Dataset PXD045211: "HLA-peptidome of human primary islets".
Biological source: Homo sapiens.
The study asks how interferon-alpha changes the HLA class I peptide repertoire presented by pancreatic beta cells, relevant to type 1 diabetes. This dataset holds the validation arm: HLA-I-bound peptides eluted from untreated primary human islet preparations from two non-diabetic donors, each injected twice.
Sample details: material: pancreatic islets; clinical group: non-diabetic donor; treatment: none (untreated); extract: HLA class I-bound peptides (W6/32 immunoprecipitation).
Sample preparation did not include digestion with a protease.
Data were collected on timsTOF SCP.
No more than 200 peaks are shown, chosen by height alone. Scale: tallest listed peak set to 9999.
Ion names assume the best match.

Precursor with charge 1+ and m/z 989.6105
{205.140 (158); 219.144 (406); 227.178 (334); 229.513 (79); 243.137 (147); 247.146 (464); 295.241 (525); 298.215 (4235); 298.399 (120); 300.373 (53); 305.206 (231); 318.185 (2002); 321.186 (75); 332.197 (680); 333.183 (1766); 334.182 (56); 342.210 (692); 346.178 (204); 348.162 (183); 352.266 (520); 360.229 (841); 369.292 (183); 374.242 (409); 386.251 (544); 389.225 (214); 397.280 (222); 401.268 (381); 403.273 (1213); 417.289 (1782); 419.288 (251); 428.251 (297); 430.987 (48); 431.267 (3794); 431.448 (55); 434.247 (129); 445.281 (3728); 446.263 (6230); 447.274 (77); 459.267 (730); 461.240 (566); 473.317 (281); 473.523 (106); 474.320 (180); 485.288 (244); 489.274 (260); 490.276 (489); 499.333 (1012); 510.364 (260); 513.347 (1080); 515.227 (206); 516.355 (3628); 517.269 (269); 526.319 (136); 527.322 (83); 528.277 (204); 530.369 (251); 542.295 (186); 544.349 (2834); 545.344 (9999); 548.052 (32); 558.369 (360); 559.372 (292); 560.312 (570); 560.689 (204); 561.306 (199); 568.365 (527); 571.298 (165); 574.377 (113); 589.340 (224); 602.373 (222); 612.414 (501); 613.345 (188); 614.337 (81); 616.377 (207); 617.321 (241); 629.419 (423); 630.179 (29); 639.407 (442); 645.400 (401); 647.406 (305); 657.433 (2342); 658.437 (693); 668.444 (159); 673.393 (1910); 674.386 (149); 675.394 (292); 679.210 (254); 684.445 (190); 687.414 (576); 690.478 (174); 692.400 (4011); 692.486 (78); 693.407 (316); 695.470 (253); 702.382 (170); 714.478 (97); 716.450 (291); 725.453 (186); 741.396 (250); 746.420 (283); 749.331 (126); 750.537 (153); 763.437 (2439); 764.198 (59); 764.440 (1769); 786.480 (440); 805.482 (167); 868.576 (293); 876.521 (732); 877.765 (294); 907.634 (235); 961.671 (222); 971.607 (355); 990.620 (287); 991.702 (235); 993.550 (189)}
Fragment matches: y(3) +EGK = 333.183; y(4) +L = 446.263; y(5) +V = 545.344; y(6) +F = 692.400; y(7) +A = 763.437; y(8) +I = 876.521; b(2) +II = 227.178; b(3) +A = 298.215; b(4) +F = 445.281; b(5) +V = 544.349; b(6) +L = 657.433; b(7) +E = 786.480; y(4)-H2O = 428.251; y(6)-H2O = 674.386; y(7)-NH3 = 746.420; a(4) = 417.289; a(5) = 516.355; precursor-H2O = 971.607; int LE = 243.137; int FV = 247.146; int AFV = 318.185; int IAF = 332.197; int FVL = 360.229; int IAFV = 431.267; int FVLE = 489.274; y(3) iso1 = 334.182; y(4) iso1 = 447.274; b(6) iso1 = 658.437; y(6) iso1 = 693.407; y(7) iso1 = 764.440
Peptide: IIAFVLEGK
How sure: 0.99
Modified residues: none
Monoisotopic mass: 988.5957 Da
Explained intensity: 69%